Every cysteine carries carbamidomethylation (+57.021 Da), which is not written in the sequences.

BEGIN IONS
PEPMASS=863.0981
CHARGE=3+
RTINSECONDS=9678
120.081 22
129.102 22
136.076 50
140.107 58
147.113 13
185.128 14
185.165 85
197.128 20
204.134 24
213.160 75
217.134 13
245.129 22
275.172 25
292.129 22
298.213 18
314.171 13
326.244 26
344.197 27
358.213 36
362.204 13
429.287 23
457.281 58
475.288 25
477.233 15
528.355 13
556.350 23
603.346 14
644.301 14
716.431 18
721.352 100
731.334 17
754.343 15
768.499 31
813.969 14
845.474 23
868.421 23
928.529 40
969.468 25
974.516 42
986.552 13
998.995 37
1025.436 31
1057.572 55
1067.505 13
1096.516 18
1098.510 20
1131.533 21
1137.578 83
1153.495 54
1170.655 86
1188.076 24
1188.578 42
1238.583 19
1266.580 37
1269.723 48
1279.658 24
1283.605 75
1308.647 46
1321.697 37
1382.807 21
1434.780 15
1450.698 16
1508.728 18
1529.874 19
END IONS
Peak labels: y1 = 147.113, y2 = 204.134, y3 = 275.172, y5 = 475.288, y6 = 603.346, y7 = 716.431, y8 = 845.474, y9 = 974.516, y10 = 1137.578, y11 = 1321.697, y12 = 1434.780, b6 = 644.301, b7 = 731.334, b9 = 1025.436, b10 = 1153.495, b11 = 1266.580, b12 = 1450.698, y1-H2O = 129.102, y5-H2O = 457.281, a11 = 1238.583, int(K[Propionyl]YE) = 477.233, imm Y = 136.076
Suggested sequence: SRAEAESMYQIK[Propionyl]YEELQSLAGK - very likely, 90%
Elemental formula: C112H179N29O39S
Theoretical neutral mass: 2586.2636 Da
Intensity explained: 33%
Backbone bonds with an ion: 14 of 21
Protein: Keratin, type II cytoskeletal 8 (KRT8, P05787)
Protein's organism: Homo sapiens
Observed mass: 2586.272 Da
Order taken from the database: S1-E6, M8-Y9, S18-L19

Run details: Organisms in this study: Escherichia coli and Homo sapiens. Sample details: strain: A549; material: cells; treatment: 4% formaldehyde fixation; dose: 1 mM labeling reagent; time: 30 min labeling; medium: Ham's F-12K with 10% FBS. Proteins were digested with trypsin. MS/MS on Orbitrap Eclipse, fragmentation by HCD.